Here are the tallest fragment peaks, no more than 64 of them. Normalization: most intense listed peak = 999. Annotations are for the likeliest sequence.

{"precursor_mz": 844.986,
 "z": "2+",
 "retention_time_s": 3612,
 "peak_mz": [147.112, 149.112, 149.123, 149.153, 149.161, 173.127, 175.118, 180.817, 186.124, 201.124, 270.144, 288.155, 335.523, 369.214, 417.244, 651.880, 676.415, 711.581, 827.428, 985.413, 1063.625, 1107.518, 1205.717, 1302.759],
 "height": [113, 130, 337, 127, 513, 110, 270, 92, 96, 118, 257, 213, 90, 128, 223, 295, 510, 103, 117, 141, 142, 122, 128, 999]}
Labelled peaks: y1 (175.118); y6 (676.415); y10 (1063.625); y12 (1205.717); y13 (1302.759); y13^2+ (651.880); b2 (201.124); b3 (288.155); b3-18 (270.144); b4-18 (369.214); a2 (173.127)
Call: SLSVPAASTAKPPPLPR (90%)
Mods: none
Chemical formula: C76H129N21O22
Theoretical neutral mass: 1687.9621 Da
Intensity explained: 59%
Bonds covered: 7 of 16
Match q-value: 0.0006
Protein match: Tuberin (TSC2, P49815)
Protein positions: 1252-1268
Protein's organism: Homo sapiens
Neutral mass: 1687.957 Da
Order not shown by the fragments: S1-L2, S8-K11, P12-P16

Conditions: The sample was prepared from Homo sapiens. Sample conditions: material: retinal pigment epithelium, organelle-enriched fraction; clinical group: no AMD (Minnesota Grading System stage 1). Protein cleavage by trypsin. The mass spectrometer was Orbitrap Fusion Lumos.